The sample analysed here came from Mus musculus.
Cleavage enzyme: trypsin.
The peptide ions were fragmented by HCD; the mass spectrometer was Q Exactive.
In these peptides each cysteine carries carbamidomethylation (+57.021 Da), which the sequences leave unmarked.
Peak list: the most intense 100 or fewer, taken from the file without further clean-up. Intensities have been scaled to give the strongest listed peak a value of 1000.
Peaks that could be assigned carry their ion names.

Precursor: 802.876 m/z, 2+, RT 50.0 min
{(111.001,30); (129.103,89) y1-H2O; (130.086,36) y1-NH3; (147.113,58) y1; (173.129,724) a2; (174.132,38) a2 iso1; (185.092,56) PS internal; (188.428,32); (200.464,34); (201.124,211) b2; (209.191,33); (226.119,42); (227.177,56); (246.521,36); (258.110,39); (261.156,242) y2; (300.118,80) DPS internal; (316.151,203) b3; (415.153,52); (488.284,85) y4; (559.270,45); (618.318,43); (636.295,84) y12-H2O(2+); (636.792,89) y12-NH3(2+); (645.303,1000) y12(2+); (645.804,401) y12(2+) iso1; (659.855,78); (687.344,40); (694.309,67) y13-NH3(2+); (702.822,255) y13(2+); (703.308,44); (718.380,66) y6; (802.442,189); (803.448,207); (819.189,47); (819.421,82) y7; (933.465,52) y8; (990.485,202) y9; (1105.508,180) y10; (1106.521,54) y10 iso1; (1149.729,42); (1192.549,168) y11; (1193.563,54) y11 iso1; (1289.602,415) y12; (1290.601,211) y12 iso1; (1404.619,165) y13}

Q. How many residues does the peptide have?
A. Its length is 15 residues.

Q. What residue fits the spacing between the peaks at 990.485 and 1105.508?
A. With a residue mass of 115.027, aspartate (D) matches the gap of 115.023.

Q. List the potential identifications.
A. SIDPSDGNTTENINK (secure)